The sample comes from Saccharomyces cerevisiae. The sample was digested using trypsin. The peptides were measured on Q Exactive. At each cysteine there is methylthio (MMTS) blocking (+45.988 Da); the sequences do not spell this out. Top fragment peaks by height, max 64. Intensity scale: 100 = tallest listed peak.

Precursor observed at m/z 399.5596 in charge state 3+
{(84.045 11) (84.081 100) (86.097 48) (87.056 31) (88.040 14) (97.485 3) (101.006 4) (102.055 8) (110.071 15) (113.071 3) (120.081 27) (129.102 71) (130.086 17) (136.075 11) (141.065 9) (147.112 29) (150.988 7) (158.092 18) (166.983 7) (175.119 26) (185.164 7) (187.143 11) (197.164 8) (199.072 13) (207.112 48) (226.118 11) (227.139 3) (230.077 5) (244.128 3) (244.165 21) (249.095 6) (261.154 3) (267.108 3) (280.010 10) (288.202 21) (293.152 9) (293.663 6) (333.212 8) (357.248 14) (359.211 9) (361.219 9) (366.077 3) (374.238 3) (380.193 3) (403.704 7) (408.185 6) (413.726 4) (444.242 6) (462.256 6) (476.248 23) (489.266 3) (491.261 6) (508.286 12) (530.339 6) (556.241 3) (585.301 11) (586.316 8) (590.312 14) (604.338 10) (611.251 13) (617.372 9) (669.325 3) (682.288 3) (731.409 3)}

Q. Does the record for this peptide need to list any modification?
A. No modification to report.

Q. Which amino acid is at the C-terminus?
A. It is lysine (K).

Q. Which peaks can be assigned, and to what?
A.
mz,ion
84.045,Imm-E-H2O
84.081,Imm-K-NH3
86.097,Imm-L/I
87.056,Imm-N
88.040,Imm-D
102.055,Imm-E
110.071,Imm-H
129.102,y1-H2O
130.086,y1-NH3
147.112,y1
244.128,y2-NH3
261.154,y2
374.238,y3
403.704,b7-NH3²⁺
413.726,y7²⁺
489.266,y4
491.261,b4-NH3
508.286,b4
590.312,y5

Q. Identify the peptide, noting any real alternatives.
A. KIEHVTDLNK
Estimated confidence: 99%

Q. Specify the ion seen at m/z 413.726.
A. m/z 413.726: y7²⁺, the last 7 residues (HVTDLNK), charge 2+.